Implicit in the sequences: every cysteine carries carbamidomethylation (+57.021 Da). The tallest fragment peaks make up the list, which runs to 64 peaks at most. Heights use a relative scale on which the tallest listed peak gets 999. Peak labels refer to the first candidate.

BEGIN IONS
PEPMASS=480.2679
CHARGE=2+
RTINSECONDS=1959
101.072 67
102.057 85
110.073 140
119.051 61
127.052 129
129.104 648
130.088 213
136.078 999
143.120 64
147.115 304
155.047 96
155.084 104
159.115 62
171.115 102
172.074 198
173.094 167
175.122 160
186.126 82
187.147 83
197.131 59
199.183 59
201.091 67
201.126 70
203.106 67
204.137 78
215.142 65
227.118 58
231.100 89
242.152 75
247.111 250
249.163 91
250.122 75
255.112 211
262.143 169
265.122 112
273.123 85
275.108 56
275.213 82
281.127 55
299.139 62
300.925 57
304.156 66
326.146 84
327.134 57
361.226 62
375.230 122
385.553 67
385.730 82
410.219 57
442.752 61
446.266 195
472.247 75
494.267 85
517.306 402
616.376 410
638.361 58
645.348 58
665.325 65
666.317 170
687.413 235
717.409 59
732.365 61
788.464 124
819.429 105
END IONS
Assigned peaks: {"y1-H2O": 129.104, "y1-NH3": 130.088, "y1": 147.115, "b2-NH3": 155.047, "b2": 172.074, "internal-AVA": 242.152, "b3-H2O": 255.112, "y2": 262.143, "b3": 273.123, "b4-NH3": 327.134, "y3": 375.230, "y8-H2O(2+)": 385.730, "y9-H2O(2+)": 442.752, "y4": 446.266, "y5": 517.306, "y6": 616.376, "y7": 687.413, "y8": 788.464}
Call: GNTAVAAIDK - almost certain, 99%
Calculated mass: 958.5084 Da
Intensity explained: 43%
Backbone bonds with an ion: 8 of 9
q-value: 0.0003
Organism: Carnobacterium maltaromaticum
Measured neutral mass: 958.521 Da
Order not fixed by the main ion series: G1-N2

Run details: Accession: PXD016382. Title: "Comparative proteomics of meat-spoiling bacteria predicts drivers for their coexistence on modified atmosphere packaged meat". Experimental condition: material: bacterial cells; medium: meat simulation medium; time: exponential growth phase. Digestion protease: trypsin. The instrument in this experiment was Q Exactive HF-X; ions were fragmented by HCD.